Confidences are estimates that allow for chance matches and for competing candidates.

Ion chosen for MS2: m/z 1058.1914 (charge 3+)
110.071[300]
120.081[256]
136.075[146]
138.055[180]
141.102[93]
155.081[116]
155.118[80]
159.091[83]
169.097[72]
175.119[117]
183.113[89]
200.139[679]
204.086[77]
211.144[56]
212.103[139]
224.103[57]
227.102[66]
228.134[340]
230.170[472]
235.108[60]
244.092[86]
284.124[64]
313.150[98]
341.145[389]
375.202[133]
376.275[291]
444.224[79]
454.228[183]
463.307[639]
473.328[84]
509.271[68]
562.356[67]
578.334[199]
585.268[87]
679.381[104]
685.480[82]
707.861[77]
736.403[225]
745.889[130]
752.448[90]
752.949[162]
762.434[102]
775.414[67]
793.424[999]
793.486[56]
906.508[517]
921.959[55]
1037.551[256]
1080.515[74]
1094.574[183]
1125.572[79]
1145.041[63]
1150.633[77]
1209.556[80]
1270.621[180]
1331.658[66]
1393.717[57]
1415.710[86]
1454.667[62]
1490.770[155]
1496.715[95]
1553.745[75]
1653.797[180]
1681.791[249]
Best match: SPGTPAGEGSGSPPK(tmt)WQIGEQEFEALMR, low
Neutral mass: 3171.552 Da
Peak labels:
* 120.081 = immonium F
* 159.091 = immonium W
* 175.119 = y1
* 224.103 = b3-H2O
* 230.170 = cleaved tag
* 1094.574 = y16(2+)
* 1209.556 = y10
* 1331.658 = y22(2+)
* 1415.710 = y24(2+)

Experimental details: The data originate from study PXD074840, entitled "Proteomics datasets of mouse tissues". The sample was taken from Mus musculus. Experimental condition: strain: C57BL/6N; sex: male and female mixed in TMT set. For digestion, trypsin was used. Recorded with HCD fragmentation (instrument: Orbitrap Exploris 240).